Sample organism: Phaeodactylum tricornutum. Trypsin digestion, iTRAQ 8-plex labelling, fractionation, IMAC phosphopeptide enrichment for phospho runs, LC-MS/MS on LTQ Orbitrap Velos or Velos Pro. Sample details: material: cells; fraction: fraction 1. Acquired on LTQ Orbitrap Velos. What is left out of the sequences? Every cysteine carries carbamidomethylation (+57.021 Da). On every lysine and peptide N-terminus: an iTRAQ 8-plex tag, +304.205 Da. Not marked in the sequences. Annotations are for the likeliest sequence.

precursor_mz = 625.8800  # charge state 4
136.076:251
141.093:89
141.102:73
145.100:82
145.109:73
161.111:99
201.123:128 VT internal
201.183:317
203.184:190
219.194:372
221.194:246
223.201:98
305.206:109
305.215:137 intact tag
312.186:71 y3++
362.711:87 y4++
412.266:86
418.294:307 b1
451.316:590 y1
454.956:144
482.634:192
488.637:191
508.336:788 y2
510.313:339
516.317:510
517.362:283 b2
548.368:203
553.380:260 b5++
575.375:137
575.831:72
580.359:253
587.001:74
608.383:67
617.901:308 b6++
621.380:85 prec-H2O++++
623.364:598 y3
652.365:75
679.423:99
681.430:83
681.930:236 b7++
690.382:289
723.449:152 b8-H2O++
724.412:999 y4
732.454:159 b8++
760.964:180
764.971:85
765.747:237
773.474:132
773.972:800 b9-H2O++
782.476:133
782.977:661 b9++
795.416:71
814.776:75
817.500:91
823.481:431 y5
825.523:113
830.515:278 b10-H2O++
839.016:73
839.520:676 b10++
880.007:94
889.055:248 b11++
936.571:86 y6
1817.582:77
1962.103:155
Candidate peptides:
- IVVGKEQTTIVTDGK, probability 99%
PTMs: only the fixed ones
Formula: C90[13C]21H194N27[15N]3O33
Theoretical neutral mass: 2499.5040 Da
Explained intensity: 57%
Neutral mass: 2499.491 Da
Stretches of unproven order: V3-K5